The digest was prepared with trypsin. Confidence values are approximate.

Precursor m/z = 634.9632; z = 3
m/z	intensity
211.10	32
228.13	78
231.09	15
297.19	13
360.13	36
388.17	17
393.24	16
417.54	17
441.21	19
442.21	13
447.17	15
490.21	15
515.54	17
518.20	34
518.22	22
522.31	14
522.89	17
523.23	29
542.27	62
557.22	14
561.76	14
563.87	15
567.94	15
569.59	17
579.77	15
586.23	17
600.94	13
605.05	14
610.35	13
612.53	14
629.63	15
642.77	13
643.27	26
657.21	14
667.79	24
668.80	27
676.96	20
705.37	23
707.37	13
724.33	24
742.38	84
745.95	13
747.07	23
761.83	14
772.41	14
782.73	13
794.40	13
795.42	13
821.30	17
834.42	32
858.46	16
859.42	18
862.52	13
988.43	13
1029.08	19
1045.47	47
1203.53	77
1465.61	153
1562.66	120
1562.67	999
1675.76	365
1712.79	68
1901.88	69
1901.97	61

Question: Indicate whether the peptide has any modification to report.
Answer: No reportable modification.

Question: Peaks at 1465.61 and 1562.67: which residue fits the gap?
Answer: Between the peaks lies a gap of 97.06, matching proline (P), for which the residue mass is 97.05.

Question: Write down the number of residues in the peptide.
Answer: A total of 17 residues.

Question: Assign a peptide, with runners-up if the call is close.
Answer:
  LNIPMMSAGMDTVTEHR (99%)

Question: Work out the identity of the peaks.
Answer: 228.13 (b2+) | 441.21 (y3+) | 447.17 (int. PMMS) | 518.20 (int. PMMSA) | 523.23 (y9++) | 542.27 (y4+) | 667.79 (y12++) | 742.38 (y6+) | 988.43 (y8+) | 1045.47 (y9+) | 1203.53 (y11+) | 1465.61 (y13+) | 1562.67 (y14+) | 1675.76 (y15+)

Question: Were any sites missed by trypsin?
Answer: No, none.